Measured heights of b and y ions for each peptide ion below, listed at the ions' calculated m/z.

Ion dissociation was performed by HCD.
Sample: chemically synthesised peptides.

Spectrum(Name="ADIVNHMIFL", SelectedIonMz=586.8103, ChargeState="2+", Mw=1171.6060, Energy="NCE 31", ms2=[(279.1703, 1.000, "y2+"), (894.4502, 0.890, "b8+"), (781.3661, 0.820, "b7+"), (132.1019, 0.380, "y1+"), (650.3256, 0.290, "b6+"), (1041.5186, 0.180, "b9+"), (187.0713, 0.120, "b2+"), (300.1554, 0.120, "b3+"), (774.3967, 0.100, "y6+"), (873.4651, 0.080, "y7+"), (325.6665, 0.030, "b6++"), (391.1867, 0.030, "b7++"), (513.2667, 0.030, "b5+"), (986.5492, 0.030, "y8+"), (447.7287, 0.020, "b8++"), (660.3538, 0.020, "y5+")])

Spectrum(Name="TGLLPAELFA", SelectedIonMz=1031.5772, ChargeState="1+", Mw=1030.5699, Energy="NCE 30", ms2=[(272.1605, 1.000, "b3+"), (647.3399, 0.960, "y6+"), (682.3770, 0.480, "b7+"), (385.2445, 0.210, "b4+"), (795.4611, 0.150, "b8+"), (237.1234, 0.120, "y2+"), (760.4240, 0.090, "y7+"), (553.3344, 0.080, "b6+"), (159.0764, 0.070, "b2+"), (482.2973, 0.060, "b5+"), (942.5295, 0.040, "b9+"), (350.2074, 0.030, "y3+"), (479.2500, 0.030, "y4+")])

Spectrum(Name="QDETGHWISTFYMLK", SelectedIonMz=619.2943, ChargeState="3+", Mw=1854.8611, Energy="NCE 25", ms2=[(889.4488, 1.000, "y7+"), (742.3738, 0.378, "y12++"), (802.4167, 0.351, "y6+"), (806.8951, 0.324, "y13++"), (1002.5328, 0.324, "y8+"), (864.4085, 0.297, "y14++"), (554.3007, 0.270, "y4+"), (701.3691, 0.270, "y5+"), (691.8499, 0.243, "y11++"), (1188.6122, 0.189, "y9+"), (147.1128, 0.135, "y1+"), (260.1969, 0.108, "y2+"), (668.2634, 0.108, "b6+"), (391.2374, 0.081, "y3+"), (445.2280, 0.081, "y7++"), (244.0928, 0.054, "b2+"), (427.6750, 0.054, "b7++"), (484.2170, 0.054, "b8++"), (663.3392, 0.027, "y10++")])

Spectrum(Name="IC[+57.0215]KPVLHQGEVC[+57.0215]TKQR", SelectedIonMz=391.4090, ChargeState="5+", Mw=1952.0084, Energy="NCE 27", ms2=[(460.7346, 1.000, "y7++"), (517.9402, 0.786, "y13+++"), (489.2453, 0.367, "y8++"), (621.8040, 0.255, "y10++"), (532.3202, 0.235, "y4+"), (175.1190, 0.214, "y1+"), (303.1775, 0.204, "y2+"), (396.2133, 0.204, "y6++"), (346.6790, 0.194, "y5++"), (414.8718, 0.184, "y10+++"), (678.3461, 0.184, "y11++"), (553.2746, 0.173, "y9++"), (692.3508, 0.143, "y5+"), (431.2725, 0.122, "y3+"), (452.5665, 0.122, "y11+++"), (598.3381, 0.102, "b5+"), (485.5893, 0.082, "y12+++"), (727.8802, 0.051, "y12++"), (421.2289, 0.041, "b11+++"), (776.4067, 0.041, "y13++"), (791.4193, 0.041, "y6+"), (977.4833, 0.041, "y8+"), (266.6637, 0.031, "y4++"), (274.1220, 0.031, "b2+"), (388.2061, 0.031, "b10+++"), (424.7442, 0.031, "b7++"), (1105.5419, 0.031, "y9+")])

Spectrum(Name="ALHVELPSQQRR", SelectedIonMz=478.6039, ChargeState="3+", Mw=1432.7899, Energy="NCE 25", ms2=[(556.8122, 1.000, "y9++"), (625.3416, 0.575, "y10++"), (507.2780, 0.532, "y8++"), (322.1874, 0.277, "b3+"), (442.7567, 0.149, "y7++"), (421.2558, 0.064, "b4+"), (185.1284, 0.043, "b2+"), (386.2146, 0.043, "y6++"), (550.2984, 0.021, "b5+")])

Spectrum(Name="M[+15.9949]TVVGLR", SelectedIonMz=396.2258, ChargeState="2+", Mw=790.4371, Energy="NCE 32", ms2=[(444.2929, 1.000, "y4+"), (345.2245, 0.750, "y3+"), (543.3613, 0.650, "y5+"), (175.1190, 0.500, "y1+"), (644.4090, 0.220, "y6+"), (249.0903, 0.200, "b2+"), (348.1588, 0.050, "b3+"), (288.2030, 0.040, "y2+"), (222.6501, 0.020, "y4++")])

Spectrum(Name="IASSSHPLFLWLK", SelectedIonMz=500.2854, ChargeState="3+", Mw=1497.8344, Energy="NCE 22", ms2=[(657.8639, 1.000, "y11++"), (693.3824, 0.650, "y12++"), (185.1284, 0.170, "b2+"), (916.5655, 0.060, "y7+"), (458.7864, 0.040, "y7++"), (614.3478, 0.040, "y10++"), (147.1128, 0.010, "y1+"), (527.3159, 0.010, "y8++"), (570.8318, 0.010, "y9++")])

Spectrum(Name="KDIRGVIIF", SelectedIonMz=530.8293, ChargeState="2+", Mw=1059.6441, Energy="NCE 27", ms2=[(448.2898, 1.000, "b8++"), (782.4883, 0.880, "b7+"), (391.7478, 0.510, "b7++"), (166.0863, 0.400, "y1+"), (279.1703, 0.400, "y2+"), (895.5724, 0.340, "b8+"), (392.2544, 0.170, "y3+"), (932.5564, 0.160, "y8+"), (669.4042, 0.130, "b6+"), (817.5294, 0.090, "y7+"), (244.1292, 0.040, "b2+"), (513.3143, 0.040, "b4+"), (335.2057, 0.030, "b6++"), (704.4454, 0.010, "y6+")])

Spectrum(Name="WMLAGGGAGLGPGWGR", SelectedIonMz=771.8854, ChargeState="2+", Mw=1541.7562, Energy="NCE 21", ms2=[(1041.5225, 1.000, "y12+"), (629.3154, 0.769, "y6+"), (1112.5596, 0.769, "y13+"), (318.1271, 0.615, "b2+"), (613.3254, 0.615, "y14++"), (799.4210, 0.539, "y8+"), (1225.6437, 0.539, "y14+"), (431.2112, 0.461, "b3+"), (502.2483, 0.385, "b4+"), (914.4553, 0.385, "b10+"), (232.1404, 0.308, "y2+"), (572.2939, 0.308, "y5+"), (744.3497, 0.308, "b8+"), (984.5010, 0.308, "y11+"), (559.2697, 0.154, "b5+"), (678.8457, 0.154, "y15++"), (742.3995, 0.154, "y7+"), (870.4581, 0.154, "y9+"), (927.4796, 0.154, "y10+"), (971.4767, 0.154, "b11+"), (1311.6302, 0.154, "b14+"), (616.2912, 0.077, "b6+")])

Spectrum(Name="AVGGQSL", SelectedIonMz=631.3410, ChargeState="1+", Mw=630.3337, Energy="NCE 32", ms2=[(171.1128, 1.000, "b2+"), (413.2143, 0.660, "b5+"), (219.1339, 0.468, "y2+"), (285.1557, 0.468, "b4+"), (132.1019, 0.447, "y1+"), (500.2463, 0.404, "b6+"), (228.1343, 0.383, "b3+"), (347.1925, 0.383, "y3+"), (461.2354, 0.362, "y5+"), (560.3038, 0.128, "y6+"), (404.2140, 0.085, "y4+")])